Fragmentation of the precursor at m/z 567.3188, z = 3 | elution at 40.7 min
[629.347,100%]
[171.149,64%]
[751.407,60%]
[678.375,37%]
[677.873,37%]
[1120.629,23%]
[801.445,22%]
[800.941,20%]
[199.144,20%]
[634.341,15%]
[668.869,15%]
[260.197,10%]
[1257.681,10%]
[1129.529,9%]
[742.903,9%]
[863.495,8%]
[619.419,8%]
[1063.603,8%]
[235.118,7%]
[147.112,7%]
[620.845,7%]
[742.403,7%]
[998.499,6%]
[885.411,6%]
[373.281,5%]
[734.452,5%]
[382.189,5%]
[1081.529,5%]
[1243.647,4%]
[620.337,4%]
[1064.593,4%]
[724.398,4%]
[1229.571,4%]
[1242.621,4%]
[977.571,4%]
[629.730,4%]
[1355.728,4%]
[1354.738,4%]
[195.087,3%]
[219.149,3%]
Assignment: VVFPHGSIEDFVILK - secure, 99%
Bonds covered: 12 of 14
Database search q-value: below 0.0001
Protein match: Glutamate--tRNA ligase (gltX, A0A0D8FW12)
Residues: 157-171
Precursor neutral mass: 1698.935 Da
Specificity: one end was not made by the enzyme
Order taken from the database: S7-I8, F11-V12
Matched peaks:
[629.347,100%] = y11++
[171.149,64%] = a2
[751.407,60%] = y13++
[678.375,37%] = y12++ M+1
[677.873,37%] = y12++
[1120.629,23%] = y10
[801.445,22%] = y14++ M+1
[800.941,20%] = y14++
[199.144,20%] = b2
[634.341,15%] = ?
[668.869,15%] = y12-H2O++
[260.197,10%] = y2
[1257.681,10%] = y11
[1129.529,9%] = ?
[742.903,9%] = y13-NH3++
[863.495,8%] = y7
[619.419,8%] = y5
[1063.603,8%] = y9
[235.118,7%] = internal PH
[147.112,7%] = y1
[620.845,7%] = ?
[742.403,7%] = y13-H2O++
[998.499,6%] = ?
[885.411,6%] = ?
[373.281,5%] = y3
[734.452,5%] = y6
[382.189,5%] = internal FPH
[1081.529,5%] = b10
[1243.647,4%] = ?
[620.337,4%] = y11-H2O++
[1064.593,4%] = ?
[724.398,4%] = ?
[1229.571,4%] = ?
[1242.621,4%] = ?
[977.571,4%] = ?
[629.730,4%] = ?
[1355.728,4%] = ?
[1354.738,4%] = y12
[195.087,3%] = internal HG
[219.149,3%] = ?

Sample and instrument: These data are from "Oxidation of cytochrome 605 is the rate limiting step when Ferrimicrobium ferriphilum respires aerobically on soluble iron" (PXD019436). Origin (species): Ferrimicrobium acidiphilum DSM 19497. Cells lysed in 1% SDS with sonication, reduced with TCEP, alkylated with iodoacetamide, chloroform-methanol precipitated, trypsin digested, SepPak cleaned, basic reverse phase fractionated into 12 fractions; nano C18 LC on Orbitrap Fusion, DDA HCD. Conditions of this sample: strain: DSM 19497; material: cells. Proteolytic enzyme: trypsin. MS2 spectra: HCD, acquired on Orbitrap Fusion.